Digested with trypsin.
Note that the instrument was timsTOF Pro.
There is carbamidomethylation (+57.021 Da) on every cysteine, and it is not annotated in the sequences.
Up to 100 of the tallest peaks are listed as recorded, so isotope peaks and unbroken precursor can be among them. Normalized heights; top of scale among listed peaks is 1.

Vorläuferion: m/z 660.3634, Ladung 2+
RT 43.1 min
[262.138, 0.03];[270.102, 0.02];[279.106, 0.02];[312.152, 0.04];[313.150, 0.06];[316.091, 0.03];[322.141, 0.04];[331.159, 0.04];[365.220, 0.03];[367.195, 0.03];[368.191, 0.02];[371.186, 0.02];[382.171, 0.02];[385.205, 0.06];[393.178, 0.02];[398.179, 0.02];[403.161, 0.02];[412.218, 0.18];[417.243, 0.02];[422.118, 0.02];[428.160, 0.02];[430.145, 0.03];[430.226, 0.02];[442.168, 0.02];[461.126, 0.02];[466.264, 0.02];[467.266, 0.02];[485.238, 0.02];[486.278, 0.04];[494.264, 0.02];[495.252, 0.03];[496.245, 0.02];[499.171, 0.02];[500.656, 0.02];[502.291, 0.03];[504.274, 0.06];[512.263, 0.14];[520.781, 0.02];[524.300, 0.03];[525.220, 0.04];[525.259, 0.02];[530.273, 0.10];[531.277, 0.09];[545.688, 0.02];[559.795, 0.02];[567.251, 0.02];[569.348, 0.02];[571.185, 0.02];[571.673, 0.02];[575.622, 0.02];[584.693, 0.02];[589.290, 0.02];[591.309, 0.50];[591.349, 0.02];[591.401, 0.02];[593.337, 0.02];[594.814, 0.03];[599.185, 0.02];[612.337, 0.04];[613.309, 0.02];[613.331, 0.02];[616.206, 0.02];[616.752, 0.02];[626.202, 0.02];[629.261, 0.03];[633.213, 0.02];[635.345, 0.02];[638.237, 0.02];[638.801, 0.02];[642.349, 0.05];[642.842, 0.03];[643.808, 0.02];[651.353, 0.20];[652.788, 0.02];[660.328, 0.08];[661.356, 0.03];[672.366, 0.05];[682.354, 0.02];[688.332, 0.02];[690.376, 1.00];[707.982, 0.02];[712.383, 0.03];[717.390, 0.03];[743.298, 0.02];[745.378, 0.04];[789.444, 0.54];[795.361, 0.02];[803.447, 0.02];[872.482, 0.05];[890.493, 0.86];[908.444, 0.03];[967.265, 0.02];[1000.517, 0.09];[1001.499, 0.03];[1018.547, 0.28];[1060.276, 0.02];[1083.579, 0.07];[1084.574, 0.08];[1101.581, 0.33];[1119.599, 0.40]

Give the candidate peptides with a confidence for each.
- SITQTVVSSEIR (confidence 99%)

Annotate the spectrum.
417.243 = y3 +EIR | 504.274 = y4 +S | 591.309 = y5 +S | 690.376 = y6 +V | 789.444 = y7 +V | 890.493 = y8 +T | 1018.547 = y9 +Q | 1119.599 = y10 +T | 430.226 = b4 | 672.366 = y6-H2O | 872.482 = y8-H2O | 1101.581 = y10-H2O | 412.218 = b4-H2O | 612.337 = b6-H2O | 613.309 = b6-NH3 | 712.383 = b7-NH3 | 651.353 = parent-H2O++ | 313.150 = int. TQT-H2O | 331.159 = int. TQT

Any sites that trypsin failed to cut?
Count: 0.